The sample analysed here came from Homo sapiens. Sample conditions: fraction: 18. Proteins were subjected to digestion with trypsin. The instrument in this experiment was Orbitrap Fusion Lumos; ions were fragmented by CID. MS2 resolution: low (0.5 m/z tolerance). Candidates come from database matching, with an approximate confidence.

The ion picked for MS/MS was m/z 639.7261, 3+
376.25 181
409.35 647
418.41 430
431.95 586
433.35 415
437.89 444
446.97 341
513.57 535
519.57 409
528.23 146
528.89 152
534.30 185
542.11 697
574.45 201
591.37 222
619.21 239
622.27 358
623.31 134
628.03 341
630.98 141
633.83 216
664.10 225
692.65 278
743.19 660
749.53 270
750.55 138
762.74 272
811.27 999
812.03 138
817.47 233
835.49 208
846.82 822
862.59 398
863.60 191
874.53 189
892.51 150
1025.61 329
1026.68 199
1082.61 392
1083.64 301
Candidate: [TMT6plex]-VPPLLIYGPFGTGK[TMT6plex] 0.99
Elemental formula: C88[13C]8H151N17[15N]2O21; Theoretical neutral mass: 1916.1541 Da; Mass error: +1.2 ppm; Bond coverage: 8 of 13; Protein's organism: Homo sapiens; Measured neutral mass: 1916.156 Da
Fragment annotation:
m/z 376.25: y1
m/z 418.41: y6++
m/z 433.35: y2
m/z 446.97: y7++
m/z 513.57: b7++
m/z 528.23: y8++
m/z 534.30: y3
m/z 542.11: b8++
m/z 591.37: y4
m/z 633.83: prec-H2O+++
m/z 664.10: b10++
m/z 692.65: b11++
m/z 743.19: b12++
m/z 749.53: b5
m/z 750.55: b5 isotope
m/z 817.47: y6-H2O
m/z 835.49: y6
m/z 862.59: b6
m/z 863.60: b6 isotope
m/z 874.53: y7-H2O
m/z 892.51: y7
m/z 1025.61: b7
m/z 1026.68: b7 isotope
m/z 1082.61: b8
m/z 1083.64: b8 isotope